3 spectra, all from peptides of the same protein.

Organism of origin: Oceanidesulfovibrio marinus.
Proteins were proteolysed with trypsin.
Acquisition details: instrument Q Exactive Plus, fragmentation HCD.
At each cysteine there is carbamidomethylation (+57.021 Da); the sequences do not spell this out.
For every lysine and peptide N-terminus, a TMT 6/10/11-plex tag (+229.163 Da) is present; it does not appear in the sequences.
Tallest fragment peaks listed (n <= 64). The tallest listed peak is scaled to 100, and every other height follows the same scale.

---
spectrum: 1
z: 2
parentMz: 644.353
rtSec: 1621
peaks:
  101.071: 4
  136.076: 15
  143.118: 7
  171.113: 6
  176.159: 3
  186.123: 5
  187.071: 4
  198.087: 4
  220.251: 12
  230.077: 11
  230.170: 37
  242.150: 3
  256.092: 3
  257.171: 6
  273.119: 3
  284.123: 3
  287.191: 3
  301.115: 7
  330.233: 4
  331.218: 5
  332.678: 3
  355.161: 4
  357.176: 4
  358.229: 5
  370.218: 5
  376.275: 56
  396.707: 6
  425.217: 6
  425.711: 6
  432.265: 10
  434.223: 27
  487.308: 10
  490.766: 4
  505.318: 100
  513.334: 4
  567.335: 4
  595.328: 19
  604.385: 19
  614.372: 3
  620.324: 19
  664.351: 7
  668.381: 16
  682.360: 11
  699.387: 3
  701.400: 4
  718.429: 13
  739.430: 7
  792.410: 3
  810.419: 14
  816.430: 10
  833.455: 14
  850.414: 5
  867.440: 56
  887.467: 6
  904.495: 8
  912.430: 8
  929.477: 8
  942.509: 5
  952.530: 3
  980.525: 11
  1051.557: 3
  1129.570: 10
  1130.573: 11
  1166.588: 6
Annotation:
376.275: y1 +K
505.318: y2 +E
668.381: y3 +Y
287.191: b1 +G
358.229: b2 +A
620.324: b4 +FD
912.430: b6 +YE
487.308: y2-18
330.233: a2
136.076: imm(Y)
230.170: whole tag
Likeliest peptide: GAFDYEK, probability 0.98

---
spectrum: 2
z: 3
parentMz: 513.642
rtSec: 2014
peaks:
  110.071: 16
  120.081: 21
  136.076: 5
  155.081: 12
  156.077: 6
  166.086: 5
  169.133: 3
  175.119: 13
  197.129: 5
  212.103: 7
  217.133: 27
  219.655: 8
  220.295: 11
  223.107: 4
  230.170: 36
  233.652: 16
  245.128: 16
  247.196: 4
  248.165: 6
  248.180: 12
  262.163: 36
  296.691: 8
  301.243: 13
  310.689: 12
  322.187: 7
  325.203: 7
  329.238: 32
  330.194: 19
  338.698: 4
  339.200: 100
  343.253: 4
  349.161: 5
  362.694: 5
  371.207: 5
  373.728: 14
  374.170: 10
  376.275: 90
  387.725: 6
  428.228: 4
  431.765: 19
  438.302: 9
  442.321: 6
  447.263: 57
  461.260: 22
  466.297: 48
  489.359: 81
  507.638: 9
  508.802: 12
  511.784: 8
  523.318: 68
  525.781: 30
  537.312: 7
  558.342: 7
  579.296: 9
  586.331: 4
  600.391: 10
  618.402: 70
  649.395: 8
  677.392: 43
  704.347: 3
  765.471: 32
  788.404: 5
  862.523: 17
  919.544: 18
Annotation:
376.275: y1 +K
489.359: y2 +L
618.402: y3 +E
765.471: y4 +F
862.523: y5 +P
431.765: y5^2+
919.544: y6 +G
508.802: y7^2+ +P
537.312: y8^2+ +G
329.238: b1 +V
466.297: b2 +H
233.652: b2^2+
523.318: b3 +G
262.163: b3^2+
310.689: b4^2+ +P
677.392: b5 +G
339.200: b5^2+
387.725: b6^2+ +P
461.260: b7^2+ +F
525.781: b8^2+ +E
600.391: y3-18
330.194: b5-18^2+
301.243: a1
438.302: a2
649.395: a5
507.638: prec-18^3+
155.081: int GP
212.103: int GPG
217.133: int PF-28
245.128: int PF
349.161: int HGPG
374.170: int PFE
110.071: imm(H)
120.081: imm(F)
230.170: whole tag
Likeliest peptide: VHGPGPFELK, probability 0.99

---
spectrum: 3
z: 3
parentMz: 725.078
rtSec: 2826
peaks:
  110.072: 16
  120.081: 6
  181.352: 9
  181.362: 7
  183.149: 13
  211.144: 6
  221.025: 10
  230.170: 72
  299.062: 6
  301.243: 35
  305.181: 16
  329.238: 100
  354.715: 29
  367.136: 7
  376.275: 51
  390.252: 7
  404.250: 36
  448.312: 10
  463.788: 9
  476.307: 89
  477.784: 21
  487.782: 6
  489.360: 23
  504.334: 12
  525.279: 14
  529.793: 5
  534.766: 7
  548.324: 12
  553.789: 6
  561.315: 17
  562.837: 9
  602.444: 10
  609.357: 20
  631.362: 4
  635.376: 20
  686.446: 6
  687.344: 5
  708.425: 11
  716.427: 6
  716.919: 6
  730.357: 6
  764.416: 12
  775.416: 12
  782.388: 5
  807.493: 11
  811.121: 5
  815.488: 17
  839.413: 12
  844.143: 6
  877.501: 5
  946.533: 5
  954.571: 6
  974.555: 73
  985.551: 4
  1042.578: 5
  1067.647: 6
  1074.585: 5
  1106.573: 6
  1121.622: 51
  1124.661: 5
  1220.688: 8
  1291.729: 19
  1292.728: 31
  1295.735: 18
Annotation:
376.275: y1 +K
548.324: y3 +GD
782.388: y5 +SM[+15.9949]
839.413: y6 +G
525.279: y8^2+ +PL
1106.573: y9 +G
553.789: y9^2+
609.357: b3 +LEH
305.181: b3^2+
708.425: b4 +V
354.715: b4^2+
807.493: b5 +V
404.250: b5^2+
477.784: b6^2+ +F
1067.647: b7 +L
1124.661: b8 +G
562.837: b8^2+
631.362: y4-64
775.416: y6-64
985.551: y8-64
1042.578: y9-64
110.072: imm(H)
120.081: imm(F)
230.170: whole tag
Likeliest peptide: LEHVVFLGPLGSM[+15.9949]GDK, probability 0.99
Probable co-eluting peptide: VFPLEMQK (2+, m/z 725.43): b2 476.307, y2 504.334, y3 635.376, b4 686.446, y4 764.416, b5 815.488, y5 877.501, b6 946.533, y6 974.555, b7 1074.585, y7 1121.622

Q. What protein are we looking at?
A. Glycine--tRNA ligase beta subunit (glyS, A0A6M4X901).

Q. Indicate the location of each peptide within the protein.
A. VHGPGPFELK (188-197), GAFDYEK (198-204), LEHVVFLGPLGSMGDK (346-361).

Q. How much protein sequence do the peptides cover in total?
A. The sequence coverage is 33 of 693 residues, equal to 5%.